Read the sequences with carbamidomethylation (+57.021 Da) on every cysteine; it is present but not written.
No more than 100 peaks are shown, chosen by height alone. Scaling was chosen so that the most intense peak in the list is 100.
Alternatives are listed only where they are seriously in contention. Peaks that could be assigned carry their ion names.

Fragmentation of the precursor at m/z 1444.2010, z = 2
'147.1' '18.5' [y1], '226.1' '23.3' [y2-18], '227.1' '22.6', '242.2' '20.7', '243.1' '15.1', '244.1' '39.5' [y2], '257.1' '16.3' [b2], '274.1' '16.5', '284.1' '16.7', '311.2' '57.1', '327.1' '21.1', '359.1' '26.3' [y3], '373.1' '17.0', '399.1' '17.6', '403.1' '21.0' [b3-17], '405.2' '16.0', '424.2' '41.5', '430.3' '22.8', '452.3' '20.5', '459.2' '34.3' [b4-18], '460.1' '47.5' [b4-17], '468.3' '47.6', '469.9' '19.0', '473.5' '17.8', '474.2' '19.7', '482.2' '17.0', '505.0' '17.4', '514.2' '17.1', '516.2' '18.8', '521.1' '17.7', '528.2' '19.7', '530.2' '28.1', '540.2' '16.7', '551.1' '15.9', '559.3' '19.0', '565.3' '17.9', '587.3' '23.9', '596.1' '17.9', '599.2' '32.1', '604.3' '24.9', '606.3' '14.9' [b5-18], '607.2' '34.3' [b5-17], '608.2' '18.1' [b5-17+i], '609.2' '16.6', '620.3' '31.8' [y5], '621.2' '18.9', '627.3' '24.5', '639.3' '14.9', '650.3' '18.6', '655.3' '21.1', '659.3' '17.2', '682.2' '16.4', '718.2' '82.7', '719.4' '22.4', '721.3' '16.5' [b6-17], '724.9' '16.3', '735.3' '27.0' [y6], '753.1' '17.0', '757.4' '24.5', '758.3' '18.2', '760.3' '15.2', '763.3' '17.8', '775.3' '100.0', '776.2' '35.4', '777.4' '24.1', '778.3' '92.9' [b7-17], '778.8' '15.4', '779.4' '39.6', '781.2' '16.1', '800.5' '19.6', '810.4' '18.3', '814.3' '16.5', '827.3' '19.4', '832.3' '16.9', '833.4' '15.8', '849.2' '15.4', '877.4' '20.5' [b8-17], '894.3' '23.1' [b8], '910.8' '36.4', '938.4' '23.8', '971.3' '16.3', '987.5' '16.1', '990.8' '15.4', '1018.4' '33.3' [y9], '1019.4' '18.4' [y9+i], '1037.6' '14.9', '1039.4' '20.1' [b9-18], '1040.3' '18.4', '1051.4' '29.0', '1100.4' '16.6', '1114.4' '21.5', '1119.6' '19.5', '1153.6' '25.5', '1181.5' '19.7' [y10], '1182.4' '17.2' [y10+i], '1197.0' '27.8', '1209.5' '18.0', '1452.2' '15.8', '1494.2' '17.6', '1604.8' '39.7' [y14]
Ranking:
1. QQYGFNGVYLLPVNLYGPEDNFDPK, probability 90%
Elemental formula: C135H191N31O40 | Share of listed intensity explained: 27% | Bond coverage: 10 of 24 | Measured neutral mass: 2886.387 Da | Order not fixed by the main ion series: Y3-V8, Y9-L11, P12-L15, G17-E19, N21-F22

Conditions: The sample originates from Trichodesmium erythraeum IMS101. Recorded for this sample: strain: IMS101. Protein cleavage by trypsin. The mass spectrometer used for acquisition was Orbitrap Fusion. Fragment masses are of low resolution, good to about 0.5 m/z.